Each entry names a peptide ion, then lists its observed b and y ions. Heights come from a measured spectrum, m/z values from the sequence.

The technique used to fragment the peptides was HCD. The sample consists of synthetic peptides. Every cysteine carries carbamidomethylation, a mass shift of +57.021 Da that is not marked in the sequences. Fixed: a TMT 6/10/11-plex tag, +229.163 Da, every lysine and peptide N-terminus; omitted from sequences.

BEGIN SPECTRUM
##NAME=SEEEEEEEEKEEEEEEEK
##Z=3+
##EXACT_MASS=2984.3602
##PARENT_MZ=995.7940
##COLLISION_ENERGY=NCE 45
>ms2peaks
(317.202 75) (b1)
(376.276 100) (y1)
(446.245 94) (b2)
(505.318 56) (y2)
(575.287 99) (b3)
(634.361 37) (y3)
(704.330 99) (b4)
(763.404 34) (y4)
(818.920 3) (y9++)
(833.373 86) (b5)
(853.904 7) (b10++)
(883.441 3) (y10++)
(892.446 24) (y5)
(918.425 10) (b11++)
(947.962 2) (y11++)
(962.415 76) (b6)
(982.947 7) (b12++)
(1012.483 2) (y12++)
(1021.489 17) (y6)
(1047.468 7) (b13++)
(1091.458 61) (b7)
(1111.989 6) (b14++)
(1150.531 15) (y7)
(1176.511 3) (b15++)
(1220.500 42) (b8)
(1279.574 13) (y8)
(1349.543 26) (b9)
END SPECTRUM

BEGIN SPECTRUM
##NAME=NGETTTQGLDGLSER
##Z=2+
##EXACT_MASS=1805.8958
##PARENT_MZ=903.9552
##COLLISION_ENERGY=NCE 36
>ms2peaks
(175.119 19) (y1)
(304.162 2) (y2)
(344.213 4) (b1)
(391.194 3) (y3)
(401.235 2) (b2)
(504.278 2) (y4)
(530.277 5) (b3)
(561.299 100) (y5)
(631.325 11) (b4)
(676.326 18) (y6)
(732.373 11) (b5)
(789.410 3) (y7)
(833.420 6) (b6)
(846.432 4) (y8)
(961.479 6) (b7)
(974.490 2) (y9)
(1018.500 9) (b8)
(1075.538 2) (y10)
(1131.584 5) (b9)
(1176.585 2) (y11)
(1246.611 10) (b10)
(1303.633 1) (b11)
END SPECTRUM

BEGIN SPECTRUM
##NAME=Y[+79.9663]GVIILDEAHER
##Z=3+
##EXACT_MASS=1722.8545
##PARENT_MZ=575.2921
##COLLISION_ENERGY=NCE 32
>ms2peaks
(175.119 8) (y1)
(221.114 4) (y3++)
(256.632 3) (y4++)
(304.162 6) (y2)
(321.154 4) (y5++)
(378.667 8) (y6++)
(435.209 20) (y7++)
(441.220 12) (y3)
(473.200 1) (b1)
(491.751 10) (y8++)
(512.258 20) (y4)
(530.221 4) (b2)
(629.290 68) (b3)
(641.300 26) (y5)
(742.374 100) (b4)
(756.327 69) (y6)
(855.458 40) (b5)
(869.411 54) (y7)
(968.542 3) (b6)
(982.495 14) (y8)
(1083.569 3) (b7)
(1283.649 1) (b9)
END SPECTRUM

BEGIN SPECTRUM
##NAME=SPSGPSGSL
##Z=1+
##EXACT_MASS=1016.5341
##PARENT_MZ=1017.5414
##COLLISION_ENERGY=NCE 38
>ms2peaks
(132.102 1) (y1)
(219.134 2) (y2)
(276.155 1) (y3)
(317.202 100) (b1)
(363.187 2) (y4)
(414.255 4) (b2)
(460.240 29) (y5)
(501.287 36) (b3)
(517.262 20) (y6)
(558.308 36) (b4)
(604.294 6) (y7)
(655.361 4) (b5)
(701.346 39) (y8)
(742.393 10) (b6)
(799.415 9) (b7)
(886.447 8) (b8)
END SPECTRUM

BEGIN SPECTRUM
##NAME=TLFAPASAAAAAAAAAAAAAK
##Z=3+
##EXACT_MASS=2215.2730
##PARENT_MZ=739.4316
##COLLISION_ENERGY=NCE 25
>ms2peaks
(376.276 100) (y1)
(447.313 86) (y2)
(518.350 73) (y3)
(589.387 98) (y4)
(660.424 59) (y5)
(662.407 17) (b4)
(731.461 39) (y6)
(802.498 23) (y7)
(873.536 20) (y8)
END SPECTRUM

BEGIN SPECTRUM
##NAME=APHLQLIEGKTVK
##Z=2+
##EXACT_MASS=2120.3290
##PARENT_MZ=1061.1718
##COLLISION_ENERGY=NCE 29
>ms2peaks
(301.207 23) (b1)
(376.276 18) (y1)
(398.260 4) (b2)
(475.344 4) (y2)
(535.319 9) (b3)
(576.392 6) (y3)
(648.403 13) (b4)
(773.479 4) (b10++)
(776.462 8) (b5)
(794.016 5) (y10++)
(824.003 3) (b11++)
(873.538 11) (b12++)
(889.546 14) (b6)
(911.072 100) (y12++)
(933.650 3) (y4)
(990.671 16) (y5)
(1002.630 7) (b7)
(1119.714 10) (y6)
(1131.672 11) (b8)
(1232.798 7) (y7)
(1345.882 4) (y8)
(1473.940 4) (y9)
(1746.068 3) (b12)
(1821.136 3) (y12)
END SPECTRUM